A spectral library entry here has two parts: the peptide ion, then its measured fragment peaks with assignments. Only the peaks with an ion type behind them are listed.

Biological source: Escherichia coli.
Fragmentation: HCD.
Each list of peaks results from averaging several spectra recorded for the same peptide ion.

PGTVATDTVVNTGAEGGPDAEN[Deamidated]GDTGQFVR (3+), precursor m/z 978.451
201.087 7% <AE internal>
212.103 4% <GGP internal>
213.087 29% <PD internal>
214.119 3% <VN internal>
216.098 8% <NT internal>
230.114 6% <TGA internal>
238.119 10% <b3-H2O>
255.109 3% <NTG-H2O internal>
256.129 13% <b3>
270.108 17% <GPD internal>
273.119 3% <NTG internal>
274.188 13% <y2>
284.124 17% <PDA internal>
327.130 13% <GGPD internal>
327.203 7% <a4>
337.187 9% <b4-H2O>
344.157 5% <NTGA internal>
355.198 14% <b4>
359.156 4% <TGAE internal>
398.241 3% <a5>
408.225 6% <b5-H2O>
413.167 11% <PDAE internal>
421.256 23% <y3>
426.236 16% <b5>
509.272 9% <b6-H2O>
527.283 10% <b6>
528.199 6% <PDAEN[Deamidated] internal>
549.315 6% <y4>
606.339 21% <y5>
624.300 7% <b7-H2O>
642.311 23% <b7>
703.814 24% <y13++>
707.385 48% <y6>
725.346 20% <b8-H2O>
743.358 18% <b8>
814.431 5% <a9>
822.411 15% <y7>
824.414 30% <b9-H2O>
842.425 33% <b9>
879.432 58% <y8>
923.484 13% <b10-H2O>
941.494 37% <b10>
976.448 6% <y9-H2O>
994.459 100% <y9>
1055.538 12% <b11>
1105.493 11% <y10-H2O>
1123.502 67% <y10>
1156.583 7% <b12>
1194.540 34% <y11>
1284.646 5% <b14>
1309.568 13% <y12>
1388.606 5% <y13-H2O>
1406.620 45% <y13>
1413.684 9% <b15>
1463.642 16% <y14>
1510.714 5% <b17-NH3>
1520.663 33% <y15>
1631.697 4% <y16-H2O>
1649.708 9% <y16>
1777.763 5% <y18>
Confidence: high

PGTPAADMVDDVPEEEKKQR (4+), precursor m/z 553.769
175.119 31% <y1>
228.134 5% <a3>
240.136 7% <PAA internal>
256.129 8% <b3>
355.160 17% <PAAD internal>
424.220 10% <b5>
477.240 6% <b6-H2O>
495.258 8% <b6>
522.278 100% <y8++>
559.366 6% <y4>
571.812 19% <y9++>
592.267 11% <b7-H2O>
610.283 45% <b7>
629.322 11% <y10++>
686.839 40% <y11++>
736.369 15% <y12++>
741.323 15% <b8>
822.386 17% <b9-H2O>
946.491 6% <y7>
1043.547 43% <y8>
Confidence: high